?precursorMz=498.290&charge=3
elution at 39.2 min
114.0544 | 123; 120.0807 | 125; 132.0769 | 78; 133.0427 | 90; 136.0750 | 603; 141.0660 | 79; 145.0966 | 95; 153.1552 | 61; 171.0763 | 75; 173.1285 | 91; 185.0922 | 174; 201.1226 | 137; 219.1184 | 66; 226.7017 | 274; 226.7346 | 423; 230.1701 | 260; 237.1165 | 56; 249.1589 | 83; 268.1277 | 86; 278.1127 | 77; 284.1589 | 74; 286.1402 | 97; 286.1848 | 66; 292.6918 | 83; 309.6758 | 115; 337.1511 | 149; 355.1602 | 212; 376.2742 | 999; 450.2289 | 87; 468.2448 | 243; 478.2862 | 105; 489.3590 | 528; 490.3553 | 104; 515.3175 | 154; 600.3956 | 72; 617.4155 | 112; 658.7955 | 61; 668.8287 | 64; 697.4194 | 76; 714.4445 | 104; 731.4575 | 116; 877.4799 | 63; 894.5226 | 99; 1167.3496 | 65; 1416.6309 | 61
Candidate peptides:
- [+42.0106]-AATSLLYNQLK[+229.1629] (99%)
PTMs: acetylation on the N-terminus and a TMT 6/10/11-plex tag on K11
Calculated monoisotopic mass: 1491.8500 Da
Matched intensity: 59%
Bonds covered: 8 of 10
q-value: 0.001
Neutral mass: 1491.848 Da
Fragment ions:
114.0544 | 123 [b1]; 120.0807 | 125 [?]; 132.0769 | 78 [?]; 133.0427 | 90 [?]; 136.0750 | 603 [imm. Y]; 141.0660 | 79 [?]; 145.0966 | 95 [?]; 153.1552 | 61 [?]; 171.0763 | 75 [?]; 173.1285 | 91 [int. SL-CO]; 185.0922 | 174 [b2]; 201.1226 | 137 [int. SL]; 219.1184 | 66 [?]; 226.7017 | 274 [?]; 226.7346 | 423 [?]; 230.1701 | 260 [tag ion]; 237.1165 | 56 [?]; 249.1589 | 83 [?]; 268.1277 | 86 [b3-H2O]; 278.1127 | 77 [int. YN]; 284.1589 | 74 [?]; 286.1402 | 97 [b3]; 286.1848 | 66 [?]; 292.6918 | 83 [?]; 309.6758 | 115 [?]; 337.1511 | 149 [?]; 355.1602 | 212 [b4-H2O]; 376.2742 | 999 [y1]; 450.2289 | 87 [?]; 468.2448 | 243 [b5-H2O]; 478.2862 | 105 [?]; 489.3590 | 528 [y2]; 490.3553 | 104 [y2 M+1]; 515.3175 | 154 [?]; 600.3956 | 72 [y3-NH3]; 617.4155 | 112 [y3]; 658.7955 | 61 [?]; 668.8287 | 64 [?]; 697.4194 | 76 [?]; 714.4445 | 104 [?]; 731.4575 | 116 [y4]; 877.4799 | 63 [?]; 894.5226 | 99 [y5]; 1167.3496 | 65 [?]; 1416.6309 | 61 [?]

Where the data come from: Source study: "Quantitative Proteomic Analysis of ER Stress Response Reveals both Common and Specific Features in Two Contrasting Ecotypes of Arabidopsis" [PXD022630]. The sample originates from Arabidopsis thaliana. Experimental condition: material: whole seedlings. Peptides were generated by digestion with trypsin. MS2 spectra: HCD, acquired on Q Exactive.